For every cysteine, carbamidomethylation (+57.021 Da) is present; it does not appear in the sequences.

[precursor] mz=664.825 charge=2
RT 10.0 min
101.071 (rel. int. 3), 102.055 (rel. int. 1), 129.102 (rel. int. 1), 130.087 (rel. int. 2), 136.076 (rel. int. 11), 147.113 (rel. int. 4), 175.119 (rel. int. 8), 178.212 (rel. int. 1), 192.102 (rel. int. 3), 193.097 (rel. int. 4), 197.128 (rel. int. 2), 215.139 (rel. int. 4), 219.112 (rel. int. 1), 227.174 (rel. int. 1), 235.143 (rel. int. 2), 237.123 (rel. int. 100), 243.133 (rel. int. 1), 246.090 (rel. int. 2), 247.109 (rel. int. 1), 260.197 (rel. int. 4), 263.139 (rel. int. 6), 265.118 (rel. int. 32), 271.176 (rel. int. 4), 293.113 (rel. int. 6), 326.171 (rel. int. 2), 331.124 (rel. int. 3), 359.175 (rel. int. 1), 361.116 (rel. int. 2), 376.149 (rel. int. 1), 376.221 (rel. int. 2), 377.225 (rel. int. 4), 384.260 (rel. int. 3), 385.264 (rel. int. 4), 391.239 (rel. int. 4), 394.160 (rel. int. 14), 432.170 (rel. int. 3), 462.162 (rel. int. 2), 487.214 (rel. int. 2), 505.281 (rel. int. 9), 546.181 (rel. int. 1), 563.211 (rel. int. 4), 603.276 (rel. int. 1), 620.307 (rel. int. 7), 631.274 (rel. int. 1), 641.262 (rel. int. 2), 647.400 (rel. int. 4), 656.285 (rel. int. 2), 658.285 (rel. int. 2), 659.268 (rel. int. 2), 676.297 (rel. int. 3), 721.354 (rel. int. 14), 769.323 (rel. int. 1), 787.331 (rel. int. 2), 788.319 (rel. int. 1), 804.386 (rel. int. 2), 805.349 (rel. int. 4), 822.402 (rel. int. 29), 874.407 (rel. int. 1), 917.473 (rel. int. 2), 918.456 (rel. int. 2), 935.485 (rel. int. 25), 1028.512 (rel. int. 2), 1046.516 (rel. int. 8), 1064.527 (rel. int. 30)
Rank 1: TYELTTDNMLK 0.99
Modified residues: none
Matched intensity: 80%
Cleavages seen: 9 of 10
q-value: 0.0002
Interpreted peaks:
- a2+, 237.123
- b2+, 265.118
- y9+, 1064.527
- y7+, 822.402
- y8+, 935.485
- b3+, 394.160
- y6+, 721.354
- imm Y, 136.076
- y4+, 505.281
- y9-H2O+, 1046.516
- y5+, 620.307
- internal-YE, 293.113
- y2+, 260.197
- internal-LT, 215.139
- y3+, 391.239
- y1+, 147.113
- internal-TTDN, 432.170
- internal-TDN, 331.124
- internal-TDNM, 462.162
- internal-LT-H2O, 197.128
- internal-DNM, 361.116
- y1-NH3+, 130.087
- y7-H2O+, 804.386
- y8-H2O+, 917.473
- internal-NM, 246.090
- y8-NH3+, 918.456
- y1-H2O+, 129.102
- y5-NH3+, 603.276
- internal-EL, 243.133
- b3-H2O+, 376.149
- b2-H2O+, 247.109
- imm E, 102.055
- internal-NML, 359.175

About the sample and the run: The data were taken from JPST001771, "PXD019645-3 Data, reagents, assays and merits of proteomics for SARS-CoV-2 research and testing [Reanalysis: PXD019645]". The sample: material: cells. The digesting enzyme was trypsin. Measurements were performed with Orbitrap Fusion Lumos as the instrument.